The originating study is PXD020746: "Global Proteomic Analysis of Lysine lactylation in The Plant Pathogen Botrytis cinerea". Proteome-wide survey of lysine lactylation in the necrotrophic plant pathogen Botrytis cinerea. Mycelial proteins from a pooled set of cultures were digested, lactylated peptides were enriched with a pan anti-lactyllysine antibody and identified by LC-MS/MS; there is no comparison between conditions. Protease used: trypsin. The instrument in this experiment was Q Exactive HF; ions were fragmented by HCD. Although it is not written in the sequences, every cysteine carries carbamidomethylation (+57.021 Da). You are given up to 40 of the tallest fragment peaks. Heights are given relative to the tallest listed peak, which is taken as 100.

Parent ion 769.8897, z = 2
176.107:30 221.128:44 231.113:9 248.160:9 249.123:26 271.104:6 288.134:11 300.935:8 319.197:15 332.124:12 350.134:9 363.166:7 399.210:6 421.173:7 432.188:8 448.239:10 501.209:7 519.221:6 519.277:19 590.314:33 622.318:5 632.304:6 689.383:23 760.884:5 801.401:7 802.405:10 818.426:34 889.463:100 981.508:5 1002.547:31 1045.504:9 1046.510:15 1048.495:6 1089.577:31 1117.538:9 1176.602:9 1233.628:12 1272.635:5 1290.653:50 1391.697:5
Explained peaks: 248.160 is y2 +TK, 319.197 is y3 +A, 448.239 is y4 +E, 519.277 is y5 +A, 590.314 is y6 +A, 689.383 is y7 +V, 818.426 is y8 +E, 889.463 is y9 +A, 1002.547 is y10 +I, 1089.577 is y11 +S, 1176.602 is y12 +S, 1233.628 is y13 +G, 1290.653 is y14 +G, 1391.697 is y15 +T, 249.123 is b2 +FT, 363.166 is b4 +GG, 801.401 is y8-17, 1272.635 is y14-18, 231.113 is b2-18, 288.134 is b3-18, 432.188 is b5-18, 519.221 is b6-18, 632.304 is b7-18, 221.128 is a2, 760.884 is prec-18(2+)
Hits: {"FTGGSSIAEVAAEATK": 0.99}
Calculated mass: 1537.7624 Da
Error: +1.6 ppm
Matched intensity: 78%
Backbone bonds with an ion: 14 of 15
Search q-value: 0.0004
Neutral mass: 1537.765 Da
Residues the ladder does not order: T15-K16